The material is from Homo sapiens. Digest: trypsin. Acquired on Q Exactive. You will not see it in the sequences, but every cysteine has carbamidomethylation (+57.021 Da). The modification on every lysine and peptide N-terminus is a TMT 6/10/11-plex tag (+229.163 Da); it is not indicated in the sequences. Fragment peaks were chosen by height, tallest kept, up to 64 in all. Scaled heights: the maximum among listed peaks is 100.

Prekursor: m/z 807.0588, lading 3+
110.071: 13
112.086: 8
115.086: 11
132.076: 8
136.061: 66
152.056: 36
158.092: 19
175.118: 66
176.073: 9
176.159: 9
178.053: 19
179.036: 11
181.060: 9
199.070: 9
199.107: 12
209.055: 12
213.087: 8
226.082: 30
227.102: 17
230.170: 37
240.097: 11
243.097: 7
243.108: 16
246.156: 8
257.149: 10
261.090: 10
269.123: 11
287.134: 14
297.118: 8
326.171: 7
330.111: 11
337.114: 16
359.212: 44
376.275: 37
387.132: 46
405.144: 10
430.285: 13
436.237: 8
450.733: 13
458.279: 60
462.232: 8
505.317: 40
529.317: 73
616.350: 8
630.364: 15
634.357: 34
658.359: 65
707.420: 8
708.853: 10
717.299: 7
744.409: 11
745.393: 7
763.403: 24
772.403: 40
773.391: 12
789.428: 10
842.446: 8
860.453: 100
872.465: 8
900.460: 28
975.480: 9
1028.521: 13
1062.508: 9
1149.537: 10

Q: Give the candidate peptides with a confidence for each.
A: EVAENQQNQSSDPEEEK, probability 99%

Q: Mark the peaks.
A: 376.275 (y1); 505.317 (y2); 634.357 (y3); 763.403 (y4); 860.453 (y5); 975.480 (y6); 1062.508 (y7); 1149.537 (y8); 359.212 (b1); 458.279 (b2); 529.317 (b3); 658.359 (b4); 772.403 (b5); 900.460 (b6); 1028.521 (b7); 616.350 (y3-H2O); 745.393 (y4-H2O); 842.446 (y5-H2O); 430.285 (a2); 630.364 (a4); 744.409 (a5); 872.465 (a6); 199.107 (internal PE-CO); 213.087 (internal DP); 227.102 (internal PE); 243.108 (internal NQ); 230.170 (whole tag)

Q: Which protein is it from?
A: Band 4.1-like protein 2 (EPB41L2, O43491), residues 29 to 45.